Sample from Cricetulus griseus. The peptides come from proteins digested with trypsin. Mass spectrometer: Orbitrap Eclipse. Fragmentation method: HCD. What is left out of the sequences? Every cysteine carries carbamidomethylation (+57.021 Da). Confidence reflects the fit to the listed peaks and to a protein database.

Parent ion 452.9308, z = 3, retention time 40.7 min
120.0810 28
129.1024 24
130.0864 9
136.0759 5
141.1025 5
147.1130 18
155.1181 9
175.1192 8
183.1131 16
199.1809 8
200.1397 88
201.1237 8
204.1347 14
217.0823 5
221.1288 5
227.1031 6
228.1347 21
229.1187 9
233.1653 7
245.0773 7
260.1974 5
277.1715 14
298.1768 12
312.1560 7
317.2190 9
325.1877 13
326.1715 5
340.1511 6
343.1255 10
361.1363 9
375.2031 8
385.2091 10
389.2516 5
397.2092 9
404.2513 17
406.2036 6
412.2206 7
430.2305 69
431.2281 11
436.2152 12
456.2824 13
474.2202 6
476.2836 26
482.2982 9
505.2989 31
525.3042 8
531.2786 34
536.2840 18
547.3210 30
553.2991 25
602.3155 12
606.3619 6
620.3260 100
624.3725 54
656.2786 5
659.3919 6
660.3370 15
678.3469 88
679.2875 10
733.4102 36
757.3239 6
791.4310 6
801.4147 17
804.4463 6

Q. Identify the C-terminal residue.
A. Lysine, i.e. K.

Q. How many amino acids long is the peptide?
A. Residue count: 13.

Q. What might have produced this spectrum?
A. VKVEPAIDTSGIK - 99%

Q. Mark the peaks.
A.
620.3260	y6
624.3725	b6
733.4102	y7
505.2989	y5
129.1024	y1-H2O
147.1130	y1
404.2513	y4
277.1715	b5 2+
456.2824	b4
602.3155	y6-H2O
317.2190	y3
130.0864	y1-NH3
397.2092	VEPA internal
155.1181	b3-H2O 2+
361.1363	DTSG internal
606.3619	b6-H2O
804.4463	y8
326.1715	VEP internal
260.1974	y2
Likely co-fragmented peptide: NLFTPEGK [z=2] - y2 204.1347, b2 228.1347, b3 375.2031, y4 430.2305, y5 531.2786, y6 678.3469, y7 791.4310